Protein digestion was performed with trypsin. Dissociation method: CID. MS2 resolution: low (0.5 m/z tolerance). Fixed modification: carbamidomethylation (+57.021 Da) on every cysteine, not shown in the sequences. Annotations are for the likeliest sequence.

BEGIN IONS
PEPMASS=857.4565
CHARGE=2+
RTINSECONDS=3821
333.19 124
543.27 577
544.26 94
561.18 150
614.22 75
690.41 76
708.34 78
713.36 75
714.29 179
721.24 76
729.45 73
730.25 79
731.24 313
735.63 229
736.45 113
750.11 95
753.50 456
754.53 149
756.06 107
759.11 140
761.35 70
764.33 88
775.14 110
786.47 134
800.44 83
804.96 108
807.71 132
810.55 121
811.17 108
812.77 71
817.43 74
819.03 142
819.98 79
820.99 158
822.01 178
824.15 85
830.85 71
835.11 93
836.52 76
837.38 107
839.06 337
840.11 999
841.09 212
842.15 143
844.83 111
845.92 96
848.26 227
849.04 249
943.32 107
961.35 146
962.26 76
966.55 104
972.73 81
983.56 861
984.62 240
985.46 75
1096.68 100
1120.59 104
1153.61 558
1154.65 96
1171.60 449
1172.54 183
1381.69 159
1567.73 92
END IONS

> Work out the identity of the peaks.
333.19 [y3], 543.27 [y5], 544.26 [y5 iso1], 561.18 [b5], 713.36 [b7-H2O], 714.29 [b7-NH3], 731.24 [b7], 753.50 [y7], 754.53 [y7 iso1], 764.33 [y14++], 836.52 [y8-H2O], 848.26 [precursor-H2O++], 943.32 [b9-H2O], 961.35 [b9], 962.26 [b9 iso1], 966.55 [y9-NH3], 983.56 [y9], 984.62 [y9 iso1], 1096.68 [y10], 1153.61 [y11], 1154.65 [y11 iso1], 1171.60 [b11], 1172.54 [b11 iso1], 1381.69 [b13], 1567.73 [b15]

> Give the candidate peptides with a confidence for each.
VSQDMGIETPIPISVK, 99%

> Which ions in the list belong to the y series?
y3, y5, y7, y9, y10, y11 and y14.

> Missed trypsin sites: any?
Missed sites: 0.